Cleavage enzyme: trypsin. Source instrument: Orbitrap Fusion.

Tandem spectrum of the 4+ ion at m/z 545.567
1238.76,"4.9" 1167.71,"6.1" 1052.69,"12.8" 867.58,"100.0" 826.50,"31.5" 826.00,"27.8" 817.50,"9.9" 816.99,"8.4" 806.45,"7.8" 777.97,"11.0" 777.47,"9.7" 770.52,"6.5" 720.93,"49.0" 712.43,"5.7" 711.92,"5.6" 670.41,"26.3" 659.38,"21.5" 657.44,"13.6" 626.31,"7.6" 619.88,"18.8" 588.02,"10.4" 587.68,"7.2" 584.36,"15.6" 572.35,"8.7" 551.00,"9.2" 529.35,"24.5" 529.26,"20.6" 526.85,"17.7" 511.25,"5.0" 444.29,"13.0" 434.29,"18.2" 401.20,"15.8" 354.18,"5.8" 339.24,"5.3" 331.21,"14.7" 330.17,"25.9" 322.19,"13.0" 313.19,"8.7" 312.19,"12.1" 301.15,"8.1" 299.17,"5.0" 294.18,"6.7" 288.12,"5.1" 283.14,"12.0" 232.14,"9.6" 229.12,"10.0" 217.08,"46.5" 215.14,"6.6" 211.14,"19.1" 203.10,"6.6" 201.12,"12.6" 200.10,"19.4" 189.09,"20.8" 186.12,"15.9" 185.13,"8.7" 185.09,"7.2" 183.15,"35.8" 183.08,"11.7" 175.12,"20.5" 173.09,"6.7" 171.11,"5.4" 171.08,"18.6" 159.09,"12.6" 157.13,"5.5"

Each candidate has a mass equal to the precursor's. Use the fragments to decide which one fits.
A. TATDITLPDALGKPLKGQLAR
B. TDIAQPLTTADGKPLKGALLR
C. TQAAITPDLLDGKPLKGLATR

B - TDIAQPLTTADGKPLKGALLR.

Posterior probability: 99%
Ions assigned:
157.13  internal IA-28
173.09  internal TA
175.12  y(1)
183.15  internal PL-28
185.09  internal TT-18
185.13  internal IA
186.12  internal GK
189.09  a(2)
200.10  internal AQ
201.12  internal DI-28
203.10  internal TT
211.14  internal PL
215.14  internal LT
217.08  b(2)
229.12  internal DI
288.12  internal TAD
294.18  internal PLT-18
301.15  internal DGK
312.19  internal PLT
313.19  internal IAQ
330.17  b(3)
339.24  internal KPL
401.20  b(4)
434.29  y(8)(2+)
511.25  b(5)-18
526.85  y(10)(2+)
529.26  b(5)
529.35  y(5)
551.00  y(16)(3+)
584.36  y(11)(2+)
619.88  y(12)(2+)
626.31  b(6)
657.44  y(6)
670.41  y(13)(2+)
711.92  y(14)-18(2+)
712.43  y(14)-18(2+)+i
720.93  y(14)(2+)
770.52  y(7)
777.47  y(15)(2+)
777.97  y(15)(2+)+i
816.99  y(16)-18(2+)
817.50  y(16)-18(2+)+i
826.00  y(16)(2+)
826.50  y(16)(2+)+i
867.58  y(8)
1052.69  y(10)
1167.71  y(11)
1238.76  y(12)